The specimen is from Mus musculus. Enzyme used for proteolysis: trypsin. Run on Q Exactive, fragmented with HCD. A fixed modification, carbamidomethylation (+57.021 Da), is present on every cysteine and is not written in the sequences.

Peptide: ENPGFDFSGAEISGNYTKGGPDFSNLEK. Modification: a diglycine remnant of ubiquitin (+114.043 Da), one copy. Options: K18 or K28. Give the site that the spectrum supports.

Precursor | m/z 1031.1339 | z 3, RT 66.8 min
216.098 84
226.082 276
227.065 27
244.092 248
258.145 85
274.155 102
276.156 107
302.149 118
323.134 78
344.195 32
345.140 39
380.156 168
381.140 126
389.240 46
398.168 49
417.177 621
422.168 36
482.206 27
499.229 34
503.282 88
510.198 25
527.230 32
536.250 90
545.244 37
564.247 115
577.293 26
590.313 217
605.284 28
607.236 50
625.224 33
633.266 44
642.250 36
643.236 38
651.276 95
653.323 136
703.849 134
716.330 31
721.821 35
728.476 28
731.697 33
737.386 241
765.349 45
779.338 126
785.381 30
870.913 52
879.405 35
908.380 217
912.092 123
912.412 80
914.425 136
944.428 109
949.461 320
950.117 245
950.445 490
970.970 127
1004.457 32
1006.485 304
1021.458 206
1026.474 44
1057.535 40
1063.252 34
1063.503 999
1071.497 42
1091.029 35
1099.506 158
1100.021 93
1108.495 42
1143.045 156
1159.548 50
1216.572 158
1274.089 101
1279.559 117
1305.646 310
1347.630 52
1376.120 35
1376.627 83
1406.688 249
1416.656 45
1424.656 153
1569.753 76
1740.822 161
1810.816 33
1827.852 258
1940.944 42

Placement on K18 fits y6 at 737.386, y8 at 949.461 and y9 at 1006.485; placement on K28 does not. The peptide is ENPGFDFSGAEISGNYTK(+114.04)GGPDFSNLEK; the site is K18.

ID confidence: 0.99
Peak identities: y2 (276.156); y3 (389.240); y4 (503.282); y5 (590.313); y6 (737.386); y8 (949.461); y9 (1006.485); y10 (1063.503); y11 (1305.646); y11²⁺ (653.323); y12 (1406.688); y12²⁺ (703.849); y13 (1569.753); y13²⁺ (785.381); y15 (1740.822); y15²⁺ (870.913); y16 (1827.852); y16²⁺ (914.425); y17 (1940.944); y17²⁺ (970.970); y21²⁺ (1143.045); y22²⁺ (1216.572); y23²⁺ (1274.089); y24²⁺ (1347.630); y25²⁺ (1376.120); y26²⁺ (1424.656); b2 (244.092); b4 (398.168); y2-H2O (258.145); y16-NH3 (1810.816); b2-H2O (226.082); b2-NH3 (227.065); b3-H2O (323.134); b4-H2O (380.156); b4-NH3 (381.140); b5-H2O (527.230); b6-H2O (642.250); b6-NH3 (643.236); a2 (216.098); int PGF (302.149); int TK(+114.04) (344.195); int SGAE (345.140); int PGFD (417.177); int SGNY (422.168); int PGFDF (564.247); int PGFDFS (651.276); y25²⁺ 13C (1376.627)